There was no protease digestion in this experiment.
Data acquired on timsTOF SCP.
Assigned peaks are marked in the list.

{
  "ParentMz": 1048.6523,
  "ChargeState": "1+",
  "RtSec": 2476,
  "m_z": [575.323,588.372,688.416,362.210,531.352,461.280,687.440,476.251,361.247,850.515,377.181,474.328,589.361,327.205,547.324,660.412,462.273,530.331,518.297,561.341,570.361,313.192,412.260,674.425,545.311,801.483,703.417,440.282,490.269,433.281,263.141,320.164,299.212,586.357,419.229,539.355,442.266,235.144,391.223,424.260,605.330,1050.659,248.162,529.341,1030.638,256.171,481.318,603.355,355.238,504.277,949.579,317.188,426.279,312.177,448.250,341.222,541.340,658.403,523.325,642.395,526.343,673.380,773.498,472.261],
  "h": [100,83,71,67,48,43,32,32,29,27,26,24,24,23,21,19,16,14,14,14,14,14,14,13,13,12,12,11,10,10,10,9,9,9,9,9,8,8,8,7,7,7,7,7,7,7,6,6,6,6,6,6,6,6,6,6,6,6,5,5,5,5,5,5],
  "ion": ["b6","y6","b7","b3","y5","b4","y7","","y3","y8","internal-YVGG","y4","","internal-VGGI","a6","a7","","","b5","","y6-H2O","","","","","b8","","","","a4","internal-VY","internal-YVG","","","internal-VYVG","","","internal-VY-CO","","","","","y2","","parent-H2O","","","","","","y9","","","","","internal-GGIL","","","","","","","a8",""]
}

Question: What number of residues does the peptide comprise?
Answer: 10 amino acid residues.

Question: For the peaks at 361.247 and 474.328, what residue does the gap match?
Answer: Delta = 113.081; match: leucine or isoleucine (L/I) (residue mass 113.084).

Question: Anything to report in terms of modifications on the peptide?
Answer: Negative.

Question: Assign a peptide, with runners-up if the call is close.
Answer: VVYVGGILTK
Match probability: 99%

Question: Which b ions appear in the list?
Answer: b3, b4, b5, b6, b7 and b8.

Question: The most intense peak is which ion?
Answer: m/z 575.323: b6, the first 6 residues (VVYVGG), charge 1+.

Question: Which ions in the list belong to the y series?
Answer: y2, y3, y4, y5, y6, y7, y8 and y9.

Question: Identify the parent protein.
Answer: 2-hydroxyacylsphingosine 1-beta-galactosyltransferase (UGT8, Q16880), residues 258 to 267.